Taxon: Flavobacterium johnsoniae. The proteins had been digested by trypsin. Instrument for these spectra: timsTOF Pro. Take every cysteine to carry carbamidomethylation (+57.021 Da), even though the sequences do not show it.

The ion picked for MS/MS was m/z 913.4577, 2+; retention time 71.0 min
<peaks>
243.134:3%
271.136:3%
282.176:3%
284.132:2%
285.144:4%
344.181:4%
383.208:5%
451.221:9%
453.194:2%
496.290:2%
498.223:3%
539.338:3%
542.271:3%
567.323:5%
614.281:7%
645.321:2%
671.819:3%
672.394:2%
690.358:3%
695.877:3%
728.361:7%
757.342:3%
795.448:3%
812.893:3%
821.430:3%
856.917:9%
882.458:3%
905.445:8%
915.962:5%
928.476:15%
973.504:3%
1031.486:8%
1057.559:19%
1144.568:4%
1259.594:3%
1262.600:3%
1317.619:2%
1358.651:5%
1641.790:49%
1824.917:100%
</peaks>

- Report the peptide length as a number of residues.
  The peptide is 15 residues long.

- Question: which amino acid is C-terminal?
  Lysine, symbol K.

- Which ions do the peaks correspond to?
  y8 = 1031.486 | y9 +I = 1144.568 | y10 +D = 1259.594 | y11 +V = 1358.651 | y13 +PW = 1641.790 | y14^2+ +A = 856.917 | b3 +IAP = 282.176 | b5 +WV = 567.323 | b7 +DI = 795.448 | y4-18 = 542.271 | y13-17^2+ = 812.893 | a5 = 539.338 | int PWV = 383.208

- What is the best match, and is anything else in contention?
  IAPWVDIEVNEEHFK
How sure: secure

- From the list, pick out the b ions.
  b3, b5 and b7.